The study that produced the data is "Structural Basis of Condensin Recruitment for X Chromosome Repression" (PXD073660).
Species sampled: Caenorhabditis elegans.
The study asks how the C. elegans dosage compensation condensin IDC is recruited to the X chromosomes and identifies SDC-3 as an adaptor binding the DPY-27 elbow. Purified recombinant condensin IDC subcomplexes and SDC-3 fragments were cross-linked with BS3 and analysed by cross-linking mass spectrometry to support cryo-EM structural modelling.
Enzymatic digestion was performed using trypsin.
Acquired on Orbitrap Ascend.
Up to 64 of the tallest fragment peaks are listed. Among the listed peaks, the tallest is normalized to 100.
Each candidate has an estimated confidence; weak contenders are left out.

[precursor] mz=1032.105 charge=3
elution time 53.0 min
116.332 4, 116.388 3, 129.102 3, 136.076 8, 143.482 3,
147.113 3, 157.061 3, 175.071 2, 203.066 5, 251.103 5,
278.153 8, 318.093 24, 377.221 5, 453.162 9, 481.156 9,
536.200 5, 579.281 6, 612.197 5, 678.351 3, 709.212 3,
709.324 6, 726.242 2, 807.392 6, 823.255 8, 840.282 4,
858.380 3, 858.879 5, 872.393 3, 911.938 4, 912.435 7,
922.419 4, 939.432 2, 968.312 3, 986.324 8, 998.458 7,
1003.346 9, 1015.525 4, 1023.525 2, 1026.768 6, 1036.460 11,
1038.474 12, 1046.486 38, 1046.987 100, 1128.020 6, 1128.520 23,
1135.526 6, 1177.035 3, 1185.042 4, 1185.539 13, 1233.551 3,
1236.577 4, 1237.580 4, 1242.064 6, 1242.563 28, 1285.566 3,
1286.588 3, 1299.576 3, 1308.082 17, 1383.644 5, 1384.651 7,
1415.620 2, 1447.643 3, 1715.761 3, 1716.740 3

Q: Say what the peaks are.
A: y1 +K 147.113 | y2 +M 278.153 | y3 +V 377.221 | y5 +SD 579.281 | y6 +V 678.351 | y7 +E 807.392 | y8 +D 922.419 | y9 +N 1036.460 | y10 +V 1135.526 | y11 +T 1236.577 | y12 +F 1383.644 | y16^2+ 911.938 | y19^2+ +PGD 1046.486 | y20^2+ +Y 1128.020 | y21^2+ +N 1185.042 | y22^2+ +N 1242.064 | b2 +SD 203.066 | b3 +D 318.093 | b4 +Y 481.156 | b5 +M 612.197 | b6 +N 726.242 | b7 +N 840.282 | b8 +Y 1003.346 | y1-18 129.102 | y22-17^2+ 1233.551 | b6-17 709.212 | b7-17 823.255 | b8-17 986.324 | a2 175.071 | a4 453.162 | imm. Y 136.076 | y16^2+ iso1 912.435 | y11 iso1 1237.580 | y12 iso1 1384.651

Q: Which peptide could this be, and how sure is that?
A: SDDYMNNYPGDRPADFTVNDEVSDVMK
Confidence: secure, 99%